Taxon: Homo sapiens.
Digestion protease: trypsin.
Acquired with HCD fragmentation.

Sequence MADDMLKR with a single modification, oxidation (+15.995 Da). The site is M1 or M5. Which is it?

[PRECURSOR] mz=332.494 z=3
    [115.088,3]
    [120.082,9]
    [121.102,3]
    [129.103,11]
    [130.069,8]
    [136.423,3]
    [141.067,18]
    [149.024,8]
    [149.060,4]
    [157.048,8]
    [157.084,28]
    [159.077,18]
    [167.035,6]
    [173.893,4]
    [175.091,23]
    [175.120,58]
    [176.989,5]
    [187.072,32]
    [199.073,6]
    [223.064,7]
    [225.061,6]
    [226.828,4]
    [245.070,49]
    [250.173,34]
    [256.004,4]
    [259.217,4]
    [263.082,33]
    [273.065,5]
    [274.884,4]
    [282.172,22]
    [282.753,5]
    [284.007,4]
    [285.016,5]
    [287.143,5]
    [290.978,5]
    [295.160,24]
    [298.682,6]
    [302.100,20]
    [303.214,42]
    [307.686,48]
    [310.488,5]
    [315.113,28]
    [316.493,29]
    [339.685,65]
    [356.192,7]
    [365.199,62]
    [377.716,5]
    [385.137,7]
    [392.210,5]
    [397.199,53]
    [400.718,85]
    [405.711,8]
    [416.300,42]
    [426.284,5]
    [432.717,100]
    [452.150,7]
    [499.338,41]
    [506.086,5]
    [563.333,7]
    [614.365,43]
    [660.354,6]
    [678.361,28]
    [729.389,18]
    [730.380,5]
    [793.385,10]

The modification lies on M5, hence MADDM(ox)LKR. The fragment evidence, y5++ at 339.685, y6++ at 397.199 and y7++ at 432.717, agrees with M5 but not with M1.

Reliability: very strong, 99%
Assigned peaks: 432.717 y7++, 400.718 y7-CH4SO++, 339.685 y5++, 365.199 y6-CH4SO++, 175.120 y1, 397.199 y6++, 307.686 y5-CH4SO++, 614.365 y5-CH4SO, 303.214 y2, 416.300 y3, 499.338 y4-CH4SO, 250.173 y4-CH4SO++, 678.361 y5, 175.091 a2, 282.172 y4++, 302.100 internal ADD, 729.389 y6-CH4SO, 793.385 y6, 563.333 y4, 660.354 y5-H2O